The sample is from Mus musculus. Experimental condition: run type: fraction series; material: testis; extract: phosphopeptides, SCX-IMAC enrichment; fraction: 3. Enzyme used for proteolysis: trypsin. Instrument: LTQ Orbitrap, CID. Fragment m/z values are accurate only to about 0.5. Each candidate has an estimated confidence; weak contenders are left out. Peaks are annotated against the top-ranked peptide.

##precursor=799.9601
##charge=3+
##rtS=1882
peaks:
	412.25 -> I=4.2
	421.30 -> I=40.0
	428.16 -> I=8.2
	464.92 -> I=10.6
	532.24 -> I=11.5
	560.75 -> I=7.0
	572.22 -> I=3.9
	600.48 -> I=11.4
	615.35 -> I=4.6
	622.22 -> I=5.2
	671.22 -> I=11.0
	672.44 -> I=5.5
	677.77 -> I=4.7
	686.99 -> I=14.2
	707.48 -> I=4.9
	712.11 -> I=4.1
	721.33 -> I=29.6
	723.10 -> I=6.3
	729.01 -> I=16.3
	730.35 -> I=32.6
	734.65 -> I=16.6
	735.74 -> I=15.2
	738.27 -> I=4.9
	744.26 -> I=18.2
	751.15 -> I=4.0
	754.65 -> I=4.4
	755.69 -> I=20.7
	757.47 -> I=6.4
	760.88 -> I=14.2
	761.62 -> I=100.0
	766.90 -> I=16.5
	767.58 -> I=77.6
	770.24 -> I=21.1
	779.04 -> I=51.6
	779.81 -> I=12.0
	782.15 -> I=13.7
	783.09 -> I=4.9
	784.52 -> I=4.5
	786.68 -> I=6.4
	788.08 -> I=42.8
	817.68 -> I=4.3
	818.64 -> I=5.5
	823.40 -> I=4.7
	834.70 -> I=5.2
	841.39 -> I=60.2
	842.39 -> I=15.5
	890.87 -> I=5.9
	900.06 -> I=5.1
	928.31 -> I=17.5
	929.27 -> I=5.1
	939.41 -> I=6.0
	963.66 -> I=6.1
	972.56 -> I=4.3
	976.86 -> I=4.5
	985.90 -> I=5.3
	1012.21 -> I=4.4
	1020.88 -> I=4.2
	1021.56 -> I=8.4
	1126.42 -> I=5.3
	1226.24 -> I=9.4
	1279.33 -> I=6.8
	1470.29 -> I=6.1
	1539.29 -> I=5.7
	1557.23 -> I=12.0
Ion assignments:
mz,ion
428.16,y4
744.26,y8
841.39,y9 +P
421.30,y9^2
464.92,y10^2 +S
939.41,y18^2
1226.24,b10
671.22,b11^2 +D
1470.29,b12 +E
1557.23,b13 +S
779.04,b13^2
985.90,b18^2
1021.56,b19^2 +A
1126.42,b21^2 +PL
823.40,y9-H2O
734.65,y15-H2O^2
1539.29,b13-H2O
730.35,b13-H3PO4^2
770.24,b13-H2O^2
818.64,b14-H2O^2
976.86,b18-H2O^2
972.56,b19-H3PO4^2
1020.88,b20-H3PO4^2
686.99,b12-H3PO4^2 or y7
928.31,y10 or b17^2
767.58,precursor-H3PO4^3
842.39,y9 M+1
Ranking:
1) S[Phospho]GS[Phospho]EDEM[Oxidation]KDADESPGSGDAPLK - firm
Mods: phosphorylation on S1, phosphorylation on S3 and oxidation on M7
Chemical formula: C88H142N24O48P2S
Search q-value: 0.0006
Protein match: Calmegin (Clgn, P52194)
Observed mass: 2396.858 Da